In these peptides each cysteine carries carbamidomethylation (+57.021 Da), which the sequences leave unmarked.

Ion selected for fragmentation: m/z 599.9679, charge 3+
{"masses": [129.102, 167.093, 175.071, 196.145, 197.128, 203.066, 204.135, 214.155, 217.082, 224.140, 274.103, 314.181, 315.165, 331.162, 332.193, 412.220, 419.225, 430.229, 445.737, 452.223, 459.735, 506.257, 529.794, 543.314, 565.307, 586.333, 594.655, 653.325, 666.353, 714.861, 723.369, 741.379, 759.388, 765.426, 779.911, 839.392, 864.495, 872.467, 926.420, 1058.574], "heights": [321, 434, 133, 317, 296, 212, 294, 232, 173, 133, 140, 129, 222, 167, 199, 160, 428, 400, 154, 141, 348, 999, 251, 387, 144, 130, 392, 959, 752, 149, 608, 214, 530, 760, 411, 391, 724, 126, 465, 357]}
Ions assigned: 204.135 [y2 +GK], 332.193 [y3 +Q], 419.225 [y4 +S], 506.257 [y5 +S], 653.325 [y6 +F], 839.392 [y8 +DA], 926.420 [y9 +S], 203.066 [b2 +SD], 331.162 [b3 +K], 430.229 [b4 +V], 543.314 [b5 +I], 759.388 [b7 +SE], 872.467 [b8 +L], 129.102 [y1-H2O], 314.181 [y3-H2O], 315.165 [y3-NH3], 412.220 [b4-H2O], 741.379 [b7-H2O], 175.071 [a2], 217.082 [internal SE], 274.103 [internal SDA]
Interpretation: SDKVISELSDAFSSQGK (99%)
Molecular formula: C76H124N20O30; Precursor mass error: +1.5 ppm; Neutral mass: 1796.882 Da; Residues whose order the peaks leave open: S1-D2, S6-E7, D10-A11, G16-K17

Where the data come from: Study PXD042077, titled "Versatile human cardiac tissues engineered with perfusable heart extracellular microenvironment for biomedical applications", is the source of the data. The analysed material came from Sus scrofa domesticus. Sample details: material: decellularized heart extracellular matrix hydrogel. Protease: trypsin. MS/MS on Q Exactive HF, fragmentation by HCD.